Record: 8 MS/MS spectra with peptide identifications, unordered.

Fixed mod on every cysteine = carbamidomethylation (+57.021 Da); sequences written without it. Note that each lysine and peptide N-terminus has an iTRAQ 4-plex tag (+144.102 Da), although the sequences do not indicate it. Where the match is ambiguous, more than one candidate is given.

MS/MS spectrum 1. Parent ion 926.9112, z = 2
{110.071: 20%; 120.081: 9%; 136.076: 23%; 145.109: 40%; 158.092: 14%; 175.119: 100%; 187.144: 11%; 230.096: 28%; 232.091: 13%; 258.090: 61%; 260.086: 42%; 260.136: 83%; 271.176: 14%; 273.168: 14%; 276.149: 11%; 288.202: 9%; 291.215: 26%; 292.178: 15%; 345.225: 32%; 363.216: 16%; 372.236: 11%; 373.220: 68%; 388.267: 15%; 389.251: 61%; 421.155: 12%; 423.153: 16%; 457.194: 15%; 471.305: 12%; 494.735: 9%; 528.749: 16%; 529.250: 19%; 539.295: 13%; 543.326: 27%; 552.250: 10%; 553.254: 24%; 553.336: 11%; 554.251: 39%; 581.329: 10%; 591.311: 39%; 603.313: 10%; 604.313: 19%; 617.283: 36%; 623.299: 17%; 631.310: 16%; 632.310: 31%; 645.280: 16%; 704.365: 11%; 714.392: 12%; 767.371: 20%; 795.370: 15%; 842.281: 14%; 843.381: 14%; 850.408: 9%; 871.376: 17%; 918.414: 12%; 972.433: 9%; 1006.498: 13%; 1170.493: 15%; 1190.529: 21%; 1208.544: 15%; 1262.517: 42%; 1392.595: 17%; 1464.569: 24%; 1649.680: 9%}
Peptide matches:
1. FAMEPEEFDSDTLR with a sodium ion in place of a proton (+21.982 Da); the site is not settled - 90%
Taxon: Mus musculus
Peak annotations:
imm F 120.081
tag ion 145.109
y1-NH3 158.092
y1 175.119
y2-NH3 271.176
y2 288.202
b1 292.178
b2 363.216
y3 389.251
y5 591.311
a4 617.283
b4 645.280
a6 843.381
b6 871.376
y10-H2O 1190.529
y10 1208.544
b9 1262.517
b11 1464.569

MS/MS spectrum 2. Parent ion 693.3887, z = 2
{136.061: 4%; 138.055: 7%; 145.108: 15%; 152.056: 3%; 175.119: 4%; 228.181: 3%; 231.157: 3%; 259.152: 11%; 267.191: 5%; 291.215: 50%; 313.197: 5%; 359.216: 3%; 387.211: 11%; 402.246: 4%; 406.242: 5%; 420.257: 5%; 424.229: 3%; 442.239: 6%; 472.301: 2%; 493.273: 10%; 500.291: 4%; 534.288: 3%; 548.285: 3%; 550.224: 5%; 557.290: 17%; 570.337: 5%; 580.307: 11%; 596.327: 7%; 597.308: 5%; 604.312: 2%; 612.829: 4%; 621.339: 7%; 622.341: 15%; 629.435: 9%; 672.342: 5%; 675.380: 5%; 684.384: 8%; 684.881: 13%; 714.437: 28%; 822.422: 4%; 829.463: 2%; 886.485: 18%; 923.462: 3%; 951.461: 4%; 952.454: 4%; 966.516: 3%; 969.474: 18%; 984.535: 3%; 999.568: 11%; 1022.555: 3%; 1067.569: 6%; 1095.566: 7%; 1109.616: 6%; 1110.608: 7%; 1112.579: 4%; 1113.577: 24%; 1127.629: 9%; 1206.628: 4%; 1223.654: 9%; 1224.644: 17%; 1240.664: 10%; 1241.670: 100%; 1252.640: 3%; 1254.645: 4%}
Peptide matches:
1. NQIGDKEK, carrying a sodium ion in place of a proton (+21.982 Da) at an undetermined site - 90%
Taxon: Mus musculus
Peak annotations:
tag ion 145.108
a1 231.157
b1 259.152
y1 291.215
a2 359.216
b2 387.211
y2-H2O 424.229
y2 442.239
a3 472.301
b3 500.291
b7(2+) 548.285
b5 672.342
prec-H2O(2+) 684.384
prec-NH3(2+) 684.881
y3 714.437
y4 829.463
y5 886.485
y6 999.568
a7 1067.569
b7 1095.566
y7-H2O 1109.616
y7-NH3 1110.608
y7 1127.629

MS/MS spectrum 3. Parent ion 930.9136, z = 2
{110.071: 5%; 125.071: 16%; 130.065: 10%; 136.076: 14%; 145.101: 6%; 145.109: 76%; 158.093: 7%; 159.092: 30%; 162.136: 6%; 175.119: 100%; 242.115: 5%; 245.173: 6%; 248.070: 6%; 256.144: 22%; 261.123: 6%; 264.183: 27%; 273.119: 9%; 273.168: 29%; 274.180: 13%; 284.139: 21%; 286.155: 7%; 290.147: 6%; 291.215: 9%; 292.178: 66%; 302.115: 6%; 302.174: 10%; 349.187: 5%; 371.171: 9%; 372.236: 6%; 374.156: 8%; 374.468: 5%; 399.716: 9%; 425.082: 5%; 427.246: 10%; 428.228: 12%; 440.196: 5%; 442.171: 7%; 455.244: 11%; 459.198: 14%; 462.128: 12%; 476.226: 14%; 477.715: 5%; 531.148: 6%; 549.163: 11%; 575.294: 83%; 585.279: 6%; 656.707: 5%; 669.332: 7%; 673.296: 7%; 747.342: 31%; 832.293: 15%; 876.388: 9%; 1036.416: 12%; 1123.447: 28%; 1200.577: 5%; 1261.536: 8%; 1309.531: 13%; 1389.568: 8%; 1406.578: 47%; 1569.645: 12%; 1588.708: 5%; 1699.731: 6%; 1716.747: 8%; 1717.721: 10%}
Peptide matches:
1. FYPWSCEGDVWDR - 99%
Elemental formula: C83[13C]3H113N20[15N]O24S
Mass error: +3.6 ppm
Share of listed intensity explained: 72%
Taxon: Mus musculus
Termini: one end was not made by the enzyme
Residues whose order the peaks leave open: G8-D9
Peak annotations:
imm Y 136.076
tag ion 145.109
y1-NH3 158.093
imm W 159.092
y1 175.119
int. SC 248.070
int. PW-CO 256.144
int. YP 261.123
a1 264.183
y2-NH3 273.119
int. PW 284.139
int. VW 286.155
y2 290.147
b1 292.178
int. WD 302.115
int. PWS 371.171
a2 427.246
b2 455.244
y3-NH3 459.198
int. CEGD 462.128
y3 476.226
y4 575.294
y5-NH3 673.296
y6 747.342
y7 876.388
y8 1036.416
y9 1123.447
y10 1309.531
y11 1406.578
y12 1569.645

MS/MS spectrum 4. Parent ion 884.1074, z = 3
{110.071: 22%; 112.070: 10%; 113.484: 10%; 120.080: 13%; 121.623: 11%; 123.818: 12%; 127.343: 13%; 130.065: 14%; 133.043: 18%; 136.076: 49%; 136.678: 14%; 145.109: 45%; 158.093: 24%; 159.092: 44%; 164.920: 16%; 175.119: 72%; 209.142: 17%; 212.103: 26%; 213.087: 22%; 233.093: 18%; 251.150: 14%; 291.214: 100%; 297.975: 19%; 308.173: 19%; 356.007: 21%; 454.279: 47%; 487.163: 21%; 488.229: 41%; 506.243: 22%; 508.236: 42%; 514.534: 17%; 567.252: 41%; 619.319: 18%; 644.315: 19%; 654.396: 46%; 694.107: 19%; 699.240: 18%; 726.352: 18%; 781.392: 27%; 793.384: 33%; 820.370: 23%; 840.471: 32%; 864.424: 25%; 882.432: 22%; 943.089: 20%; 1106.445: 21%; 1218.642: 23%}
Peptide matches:
1. YN[+0.9840]GSLTTPNCDETVIWTVYK - 85%
Elemental formula: C113[13C]6H180N26[15N]2O38S
Mass error: +4.8 ppm
Share of listed intensity explained: 43%
Residues whose order the peaks leave open: N2-S4, L5-T6, P8-I15, T17-V18
Peak annotations:
imm C(cam) 133.043
imm Y 136.076
tag ion 145.109
imm W 159.092
y1 291.214
b1 308.173
y2 454.279
int. PNCD 487.163
b4 567.252
y4 654.396
b6 781.392
y5 840.471
b7-H2O 864.424
b7 882.432

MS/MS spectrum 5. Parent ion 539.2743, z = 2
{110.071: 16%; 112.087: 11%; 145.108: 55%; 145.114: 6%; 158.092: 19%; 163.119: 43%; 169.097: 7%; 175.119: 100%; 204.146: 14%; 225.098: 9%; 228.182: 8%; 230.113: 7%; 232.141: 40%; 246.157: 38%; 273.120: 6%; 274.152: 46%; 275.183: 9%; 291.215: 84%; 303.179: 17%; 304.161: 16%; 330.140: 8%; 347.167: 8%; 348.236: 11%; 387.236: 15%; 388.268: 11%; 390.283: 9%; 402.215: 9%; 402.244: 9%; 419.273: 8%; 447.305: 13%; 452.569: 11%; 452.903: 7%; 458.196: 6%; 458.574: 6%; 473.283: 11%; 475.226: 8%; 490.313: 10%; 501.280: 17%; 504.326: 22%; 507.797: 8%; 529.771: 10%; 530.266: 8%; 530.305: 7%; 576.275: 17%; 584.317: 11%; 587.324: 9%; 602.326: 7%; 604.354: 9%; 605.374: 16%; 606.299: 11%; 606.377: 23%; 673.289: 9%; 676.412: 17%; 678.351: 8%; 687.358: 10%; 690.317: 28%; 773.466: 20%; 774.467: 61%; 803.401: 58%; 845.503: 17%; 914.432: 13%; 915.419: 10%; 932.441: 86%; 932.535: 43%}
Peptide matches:
1. ELNTQGDR selected as M+1 - 90%
Elemental formula: C40[13C]3H73N14[15N]O17
Share of listed intensity explained: 39%
Residues whose order the peaks leave open: G6-D7
Peak annotations:
imm R-NH3 112.087
tag ion 145.108
y1-NH3 158.092
y1 175.119
a1 246.157
y2-NH3 273.120
b1 274.152
y3-NH3 330.140
y3 347.167
b2 387.236
y4-NH3 458.196
a3 473.283
y4 475.226
b3 501.280
prec-H2O(2+) 529.771
prec-NH3(2+) 530.266
y5 576.275
b4-H2O 584.317
b4 602.326
y6-NH3 673.289
y6 690.317
y7 803.401

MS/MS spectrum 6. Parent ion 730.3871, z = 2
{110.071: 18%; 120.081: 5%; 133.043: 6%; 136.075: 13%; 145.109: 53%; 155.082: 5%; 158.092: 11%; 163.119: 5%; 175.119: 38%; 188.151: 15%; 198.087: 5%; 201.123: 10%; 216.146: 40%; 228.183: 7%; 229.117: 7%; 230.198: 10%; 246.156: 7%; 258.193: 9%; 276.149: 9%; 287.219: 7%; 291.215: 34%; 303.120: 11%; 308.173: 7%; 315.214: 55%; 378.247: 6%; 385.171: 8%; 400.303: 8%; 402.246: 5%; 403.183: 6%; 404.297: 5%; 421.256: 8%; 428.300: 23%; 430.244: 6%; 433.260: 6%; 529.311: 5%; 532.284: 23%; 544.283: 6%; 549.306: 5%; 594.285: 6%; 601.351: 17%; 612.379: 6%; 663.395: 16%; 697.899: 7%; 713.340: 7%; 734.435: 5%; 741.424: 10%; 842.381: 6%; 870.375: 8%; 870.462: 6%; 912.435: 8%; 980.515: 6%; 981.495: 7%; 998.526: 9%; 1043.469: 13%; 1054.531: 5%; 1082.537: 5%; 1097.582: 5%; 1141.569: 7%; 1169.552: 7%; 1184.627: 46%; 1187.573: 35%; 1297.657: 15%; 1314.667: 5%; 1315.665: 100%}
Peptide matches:
1. MSVQEEIVSK with a sodium ion in place of a proton (+21.982 Da) (unlocalised) - 90%
Taxon: Mus musculus
Peak annotations:
tag ion 145.109
b1 276.149
y1 291.215
y2 378.247
y8(2+) 549.306
a6 842.381
b6 870.375
y6 870.462
y7-H2O 980.515
y7-NH3 981.495
y7 998.526
a8 1054.531
b8 1082.537
y8 1097.582
a9 1141.569
b9 1169.552
y9 1184.627

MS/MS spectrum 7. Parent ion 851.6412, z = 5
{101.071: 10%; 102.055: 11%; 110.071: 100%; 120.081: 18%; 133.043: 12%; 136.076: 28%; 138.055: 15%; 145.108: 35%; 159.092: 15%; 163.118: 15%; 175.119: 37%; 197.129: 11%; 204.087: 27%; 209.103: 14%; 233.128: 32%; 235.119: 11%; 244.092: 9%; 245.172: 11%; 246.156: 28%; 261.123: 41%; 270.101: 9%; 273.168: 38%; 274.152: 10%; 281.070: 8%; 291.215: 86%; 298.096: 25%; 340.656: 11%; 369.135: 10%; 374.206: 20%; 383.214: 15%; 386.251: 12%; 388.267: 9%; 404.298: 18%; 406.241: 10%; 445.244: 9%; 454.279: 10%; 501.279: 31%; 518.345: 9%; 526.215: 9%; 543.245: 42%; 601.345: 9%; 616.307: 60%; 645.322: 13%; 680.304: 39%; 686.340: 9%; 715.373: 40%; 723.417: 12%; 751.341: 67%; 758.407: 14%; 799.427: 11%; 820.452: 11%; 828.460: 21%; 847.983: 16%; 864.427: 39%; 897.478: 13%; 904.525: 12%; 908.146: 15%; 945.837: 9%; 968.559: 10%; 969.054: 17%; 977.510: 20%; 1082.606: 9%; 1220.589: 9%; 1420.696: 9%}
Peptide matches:
1. QIDDVLSVASVRPAVLQVECHPYLAQNELIAHCHAR selected as M+1 - 90%
2. QIDDVLSVASVRPAVLQVECHPYLAQ[+0.9840]NELIAHCHAR - 5%
Elemental formula: C182[13C]3H298N55[15N]O55S2
Share of listed intensity explained: 73%
Taxon: Mus musculus
Residues whose order the peaks leave open: S7-V15, V18-E19, C20-Q26, N27-E28
Peak annotations (best match):
imm Q 101.071
imm E 102.055
imm H 110.071
imm C(cam) 133.043
imm Y 136.076
tag ion 145.108
y1 175.119
int. AH 209.103
int. PY-CO 233.128
int. HP 235.119
int. NE 244.092
a1 245.172
y2 246.156
int. PY 261.123
int. CH-CO 270.101
b1 273.168
int. CH 298.096
y5(2+) 340.656
int. AHC 369.135
int. PYL 374.206
y3 383.214
b2 386.251
int. PYLA 445.244
b3 501.279
y4-NH3 526.215
y4 543.245
b4 616.307
y5 680.304
b5 715.373
y6 751.341
b6 828.460
b15(2+) 847.983
y7 864.427
b7-H2O 897.478
b16(2+) 904.525
b17(2+) 968.559
b17(2+) 13C 969.054
y8 977.510
b19(2+) 1082.606
y10 1220.589

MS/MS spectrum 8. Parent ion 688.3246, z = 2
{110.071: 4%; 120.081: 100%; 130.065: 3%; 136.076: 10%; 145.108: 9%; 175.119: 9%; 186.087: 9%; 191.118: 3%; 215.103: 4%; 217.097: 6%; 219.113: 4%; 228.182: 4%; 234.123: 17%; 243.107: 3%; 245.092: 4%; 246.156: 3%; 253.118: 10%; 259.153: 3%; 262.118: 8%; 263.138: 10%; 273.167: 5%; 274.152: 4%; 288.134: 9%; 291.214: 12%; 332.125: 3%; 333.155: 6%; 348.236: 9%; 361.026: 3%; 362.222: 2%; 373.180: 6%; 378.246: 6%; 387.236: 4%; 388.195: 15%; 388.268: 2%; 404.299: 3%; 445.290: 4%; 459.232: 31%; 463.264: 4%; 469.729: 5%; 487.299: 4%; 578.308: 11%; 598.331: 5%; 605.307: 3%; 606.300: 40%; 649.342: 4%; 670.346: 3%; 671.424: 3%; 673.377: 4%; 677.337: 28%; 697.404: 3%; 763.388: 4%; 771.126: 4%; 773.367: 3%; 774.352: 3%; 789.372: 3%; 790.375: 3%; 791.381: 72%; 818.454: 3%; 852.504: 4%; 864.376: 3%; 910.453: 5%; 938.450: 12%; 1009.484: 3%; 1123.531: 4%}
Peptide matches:
1. QDAFANFANFS - 99%
Elemental formula: C60[13C]3H86N15[15N]O19
Mass error: +1.5 ppm
Share of listed intensity explained: 69%
Taxon: Mus musculus
Termini: one end was not made by the enzyme
Residues whose order the peaks leave open: F10-S11
Peak annotations:
imm F 120.081
tag ion 145.108
int. AN 186.087
int. AF-CO 191.118
int. AF 219.113
int. NF-CO 234.123
y2 253.118
int. NF 262.118
b1 273.167
int. FAN 333.155
b2 388.195
b3 459.232
a4 578.308
b4 606.300
a5 649.342
b5 677.337
a6 763.388
b6-H2O 773.367
b6-NH3 774.352
b6 791.381
a7 910.453
b7 938.450
b8 1009.484
b9 1123.531

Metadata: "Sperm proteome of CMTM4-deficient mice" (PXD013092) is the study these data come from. Derived from Mus musculus. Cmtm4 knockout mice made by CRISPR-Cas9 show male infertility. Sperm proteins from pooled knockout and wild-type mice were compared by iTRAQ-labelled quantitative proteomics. Experimental condition: material: sperm; itraq mix: Cmtm4 knockout and wild type. The protease used was trypsin. The instrument was Q Exactive.